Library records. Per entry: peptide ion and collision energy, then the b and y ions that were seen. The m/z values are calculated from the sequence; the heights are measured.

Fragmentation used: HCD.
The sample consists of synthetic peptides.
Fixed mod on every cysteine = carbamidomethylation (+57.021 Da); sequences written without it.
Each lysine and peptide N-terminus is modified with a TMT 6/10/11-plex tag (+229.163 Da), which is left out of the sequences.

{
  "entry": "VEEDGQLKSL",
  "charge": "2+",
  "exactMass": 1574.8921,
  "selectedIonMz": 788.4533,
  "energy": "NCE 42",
  "mz_array": [219.134, 329.239, 458.281, 576.392, 587.324, 679.390, 689.476, 702.351, 722.906, 759.372, 817.534, 874.556, 887.431, 989.583, 1000.515, 1118.625, 1247.668],
  "intensity_array": [100, 10000, 6201, 4600, 2700, 1300, 2300, 7700, 300, 2000, 300, 3101, 5498, 800, 1801, 600, 700],
  "ion": ["y2+", "b1+", "b2+", "y3+", "b3+", "b8++", "y4+", "b4+", "b9++", "b5+", "y5+", "y6+", "b6+", "y7+", "b7+", "y8+", "y9+"]
}

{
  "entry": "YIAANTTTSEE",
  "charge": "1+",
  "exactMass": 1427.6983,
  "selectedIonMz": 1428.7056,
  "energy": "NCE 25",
  "mz_array": [364.135, 393.234, 465.183, 506.318, 566.230, 577.355, 648.392, 667.278, 762.435, 781.321, 852.358, 863.482, 923.395, 964.530, 1036.479, 1065.578, 1152.610, 1281.652],
  "intensity_array": [100, 4800, 300, 8901, 200, 9502, 10000, 200, 8398, 300, 300, 7598, 500, 7002, 900, 7002, 3899, 5801],
  "ion": ["y3+", "b1+", "y4+", "b2+", "y5+", "b3+", "b4+", "y6+", "b5+", "y7+", "y8+", "b6+", "y9+", "b7+", "y10+", "b8+", "b9+", "b10+"]
}

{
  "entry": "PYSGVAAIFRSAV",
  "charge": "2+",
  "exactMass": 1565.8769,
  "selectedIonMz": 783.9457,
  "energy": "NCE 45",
  "mz_array": [118.086, 189.123, 432.257, 490.286, 577.318, 579.325, 634.340, 692.409, 733.408, 763.446, 804.445, 834.483, 875.482, 933.552, 988.567, 990.573, 1077.605, 1240.668],
  "intensity_array": [500, 400, 1500, 2300, 2300, 1200, 7100, 900, 7402, 800, 10000, 1500, 8999, 500, 1700, 700, 1801, 700],
  "ion": ["y1+", "y2+", "y4+", "b2+", "b3+", "y5+", "b4+", "y6+", "b5+", "y7+", "b6+", "y8+", "b7+", "y9+", "b8+", "y10+", "y11+", "y12+"]
}

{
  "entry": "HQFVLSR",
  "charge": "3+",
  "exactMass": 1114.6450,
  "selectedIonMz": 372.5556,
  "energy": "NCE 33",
  "mz_array": [175.119, 184.118, 237.655, 248.147, 262.151, 321.682, 367.229, 371.216, 375.235, 474.303, 495.288, 621.372, 642.356, 749.430],
  "intensity_array": [3401, 2600, 100, 7002, 3101, 1300, 10000, 100, 8999, 5498, 3799, 1899, 700, 200],
  "ion": ["y1+", "b1++", "y4++", "b2++", "y2+", "b3++", "b1+", "b4++", "y3+", "y4+", "b2+", "y5+", "b3+", "y6+"]
}